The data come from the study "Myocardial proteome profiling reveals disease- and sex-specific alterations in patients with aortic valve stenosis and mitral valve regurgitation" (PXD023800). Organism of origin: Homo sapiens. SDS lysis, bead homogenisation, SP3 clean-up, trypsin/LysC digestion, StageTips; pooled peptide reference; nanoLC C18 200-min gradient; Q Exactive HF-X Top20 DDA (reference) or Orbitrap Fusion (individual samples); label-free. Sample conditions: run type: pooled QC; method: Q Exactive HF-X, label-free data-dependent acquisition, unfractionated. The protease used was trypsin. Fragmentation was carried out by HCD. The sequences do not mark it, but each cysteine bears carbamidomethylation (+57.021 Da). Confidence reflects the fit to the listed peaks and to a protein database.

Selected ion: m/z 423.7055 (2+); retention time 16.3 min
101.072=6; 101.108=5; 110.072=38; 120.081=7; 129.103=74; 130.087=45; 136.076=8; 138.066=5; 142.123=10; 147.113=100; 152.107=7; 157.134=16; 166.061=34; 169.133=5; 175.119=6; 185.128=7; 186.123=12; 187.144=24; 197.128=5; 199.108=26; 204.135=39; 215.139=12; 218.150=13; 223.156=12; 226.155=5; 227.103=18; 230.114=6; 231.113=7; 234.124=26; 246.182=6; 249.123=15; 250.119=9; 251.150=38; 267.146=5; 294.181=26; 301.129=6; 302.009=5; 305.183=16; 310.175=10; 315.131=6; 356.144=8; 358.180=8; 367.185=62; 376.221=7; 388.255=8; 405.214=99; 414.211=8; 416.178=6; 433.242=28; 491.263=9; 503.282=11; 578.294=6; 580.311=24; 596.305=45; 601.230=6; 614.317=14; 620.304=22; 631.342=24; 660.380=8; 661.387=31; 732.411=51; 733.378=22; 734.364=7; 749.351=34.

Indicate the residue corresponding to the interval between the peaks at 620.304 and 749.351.
A difference of 129.047 is observed; it matches glutamate (E), residue mass 129.043.

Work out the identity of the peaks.
y1 = 147.113; y2 = 246.182; y4 = 491.263; y5 = 620.304; y6 = 749.351; b2 = 227.103; b3 = 356.144; b5 = 601.230; y1-18 = 129.103; y1-17 = 130.087; a2 = 199.108; imm K = 101.108

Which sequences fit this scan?
1. PEEMNVK: 95%